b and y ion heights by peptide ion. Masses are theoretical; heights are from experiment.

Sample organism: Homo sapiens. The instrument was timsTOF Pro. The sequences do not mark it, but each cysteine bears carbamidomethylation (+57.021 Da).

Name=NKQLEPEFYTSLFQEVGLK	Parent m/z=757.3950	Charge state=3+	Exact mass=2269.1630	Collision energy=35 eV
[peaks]
1337.64,51 = b11;
1284.68,46 = y11;
1250.61,51 = b10;
1149.56,45 = b9;
1121.62,100 = y10;
1020.57,90 = y9;
986.49,29 = b8;
933.54,47 = y8;
839.43,28 = b7;
820.46,29 = y7;
673.39,58 = y6;
642.85,64 = y11^2;
625.81,98 = b10^2;
613.33,27 = b5;
484.29,61 = b4;
467.27,83 = y8^2;
420.22,93 = b7^2;
416.29,75 = y4

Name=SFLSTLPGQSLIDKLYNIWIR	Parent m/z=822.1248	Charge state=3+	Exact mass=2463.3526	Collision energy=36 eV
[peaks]
1115.63,42 = y19^2;
1105.65,54 = y8;
1059.09,86 = y18^2;
1018.52,22 = b10;
1015.58,73 = y17^2;
965.05,100 = y16^2;
908.51,100 = y15^2;
864.47,48 = y6;
723.93,95 = y11^2;
649.36,97 = b6;
553.33,20 = y8^2;
474.28,78 = y3;
348.19,59 = b3;
288.20,87 = y2

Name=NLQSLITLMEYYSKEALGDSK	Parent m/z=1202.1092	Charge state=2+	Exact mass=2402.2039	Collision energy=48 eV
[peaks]
1260.61,37 = y11;
1097.55,65 = y10;
770.44,83 = b7;
669.39,49 = b6;
556.31,89 = b5;
519.28,59 = y5;
406.19,43 = y4;
234.14,100 = y2

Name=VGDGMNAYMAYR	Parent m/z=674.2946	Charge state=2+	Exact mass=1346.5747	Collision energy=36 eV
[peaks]
888.40,28 = y7;
774.36,89 = y6;
703.32,68 = y5;
540.26,100 = y4;
338.18,72 = y2

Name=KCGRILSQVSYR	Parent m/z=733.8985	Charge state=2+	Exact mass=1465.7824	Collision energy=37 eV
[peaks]
1129.61,51 = b10;
1042.58,30 = b9;
815.46,100 = b7;
652.34,57 = y5;
524.28,38 = y4;
425.21,36 = y3;
338.18,56 = y2

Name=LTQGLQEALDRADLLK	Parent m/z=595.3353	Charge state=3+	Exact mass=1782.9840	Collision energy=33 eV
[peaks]
1441.80,26 = y13;
1143.64,40 = y10;
1014.59,21 = y9;
943.56,100 = y8;
830.47,59 = y7;
785.43,94 = y14^2;
721.40,28 = y13^2;
636.35,92 = y11^2;
572.32,47 = y10^2;
513.30,42 = b5;
472.28,67 = y8^2;
373.28,56 = y3

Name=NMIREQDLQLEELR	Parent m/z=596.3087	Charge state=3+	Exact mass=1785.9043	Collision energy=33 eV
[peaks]
1241.63,49 = b10;
1015.54,8 = y8;
1000.49,62 = b8;
900.51,51 = y7;
887.40,71 = b7;
787.43,48 = y6;
772.38,56 = b6;
771.42,15 = y12^2;
714.88,46 = y11^2;
659.37,100 = y5;
644.32,58 = b5;
546.29,59 = y4;
417.25,7 = y3;
288.20,63 = y2

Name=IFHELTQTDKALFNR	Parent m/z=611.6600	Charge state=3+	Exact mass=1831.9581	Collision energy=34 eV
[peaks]
1092.58,8 = y9;
970.50,61 = b8;
964.52,100 = y8;
863.47,39 = y7;
786.91,56 = y13^2;
748.45,48 = y6;
718.38,71 = y12^2;
653.86,69 = y11^2;
620.35,64 = y5;
607.31,65 = b10^2;
549.31,62 = y4;
527.26,68 = b4;
482.76,65 = y8^2;
436.23,46 = y3;
398.22,54 = b3